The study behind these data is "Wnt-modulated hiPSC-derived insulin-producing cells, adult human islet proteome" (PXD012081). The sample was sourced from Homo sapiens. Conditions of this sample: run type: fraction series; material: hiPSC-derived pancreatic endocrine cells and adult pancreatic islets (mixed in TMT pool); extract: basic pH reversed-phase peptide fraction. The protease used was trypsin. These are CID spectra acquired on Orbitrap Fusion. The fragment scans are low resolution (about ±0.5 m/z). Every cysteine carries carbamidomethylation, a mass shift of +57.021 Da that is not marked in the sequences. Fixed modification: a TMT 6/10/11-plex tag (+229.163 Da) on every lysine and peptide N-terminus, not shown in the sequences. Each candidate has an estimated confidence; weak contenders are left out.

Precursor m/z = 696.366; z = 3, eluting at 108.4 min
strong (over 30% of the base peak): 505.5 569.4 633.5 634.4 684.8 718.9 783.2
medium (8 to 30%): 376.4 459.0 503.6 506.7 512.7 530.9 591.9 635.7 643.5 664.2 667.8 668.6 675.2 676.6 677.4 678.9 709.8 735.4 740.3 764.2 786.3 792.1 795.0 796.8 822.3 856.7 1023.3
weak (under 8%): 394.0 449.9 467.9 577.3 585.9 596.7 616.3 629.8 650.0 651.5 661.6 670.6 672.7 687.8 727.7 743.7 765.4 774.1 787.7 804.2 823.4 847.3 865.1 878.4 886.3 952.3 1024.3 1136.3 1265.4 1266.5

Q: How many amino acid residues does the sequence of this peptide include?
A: A total of 14 residues.

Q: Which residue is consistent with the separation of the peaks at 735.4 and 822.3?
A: Subtraction gives 86.9, which matches the residue mass of serine (S) (87.0).

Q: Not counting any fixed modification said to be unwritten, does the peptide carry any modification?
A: No, there is none to report.

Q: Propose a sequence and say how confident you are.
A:
1. EEYITSALESTEEK, 99%

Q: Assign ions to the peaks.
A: {"y1": 376.4, "y2": 505.5, "y4": 735.4, "y5": 822.3, "y11²⁺": 718.9, "y13²⁺": 865.1, "b6": 952.3, "b7²⁺": 512.7, "b9": 1265.4, "b9²⁺": 633.5, "b10²⁺": 676.6, "y3-H2O": 616.3, "y11-H2O²⁺": 709.8, "b10-H2O²⁺": 667.8, "b12-H2O²⁺": 783.2, "b13²⁺ or y13-NH3²⁺": 856.7, "y2+i": 506.7, "y5+i": 823.4, "b9+i": 1266.5}

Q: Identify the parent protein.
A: Kinesin-like protein KIF11 (KIF11, P52732), residues 478 to 491.

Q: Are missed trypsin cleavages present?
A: No site was missed.

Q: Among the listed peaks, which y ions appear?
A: y1, y2, y4, y5, y11 and y13.